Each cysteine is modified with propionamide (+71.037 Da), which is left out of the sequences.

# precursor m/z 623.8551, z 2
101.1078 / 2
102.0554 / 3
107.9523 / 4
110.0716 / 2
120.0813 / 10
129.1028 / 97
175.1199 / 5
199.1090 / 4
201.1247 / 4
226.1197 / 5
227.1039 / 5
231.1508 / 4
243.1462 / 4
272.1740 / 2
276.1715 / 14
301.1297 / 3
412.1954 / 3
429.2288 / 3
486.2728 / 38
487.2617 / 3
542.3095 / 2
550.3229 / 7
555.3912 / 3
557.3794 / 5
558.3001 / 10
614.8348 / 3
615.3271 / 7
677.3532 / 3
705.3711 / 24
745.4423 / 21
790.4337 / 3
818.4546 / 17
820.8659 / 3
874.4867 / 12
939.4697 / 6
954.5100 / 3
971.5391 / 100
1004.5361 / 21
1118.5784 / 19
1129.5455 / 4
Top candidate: FKPEGMGLIVR (99%)
Monoisotopic mass: 1245.6904 Da
Error: +4.2 ppm
Backbone bonds with an ion: 7 of 10
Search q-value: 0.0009
From protein: Ribonuclease G (GFC01_03560, A0A6N7IN50)
Position in protein: 158-168
Observed mass: 1245.696 Da
Assignments:
101.1078 → K immonium
102.0554 → E immonium
120.0813 → F immonium
175.1199 → y1
199.1090 → PE-CO internal
227.1039 → PE internal
276.1715 → b2
429.2288 → y8-NH3++
486.2728 → y9++
487.2617 → b9++
550.3229 → y10++
557.3794 → y5
745.4423 → y7
874.4867 → y8
954.5100 → y9-NH3
971.5391 → y9
Probable second peptide in the scan: KNWLFANTPR (2+), giving b2 243.1462, y2 272.1740, b4 542.3095, y5 558.3001, y6 705.3711, y7 818.4546, y8 1004.5361, y9 1118.5784

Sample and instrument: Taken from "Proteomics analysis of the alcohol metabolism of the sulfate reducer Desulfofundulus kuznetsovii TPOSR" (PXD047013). Taxonomy: Desulfofundulus sp. TPOSR. Recorded for this sample: strain: TPOSR (DSM 110707); genome: GCF_011393055.1; material: cells; treatment: lactate (20 mM) as electron donor; time: mid-exponential phase. Peptides were produced with trypsin as the protease. Instrument and fragmentation method: Orbitrap Exploris 480, HCD.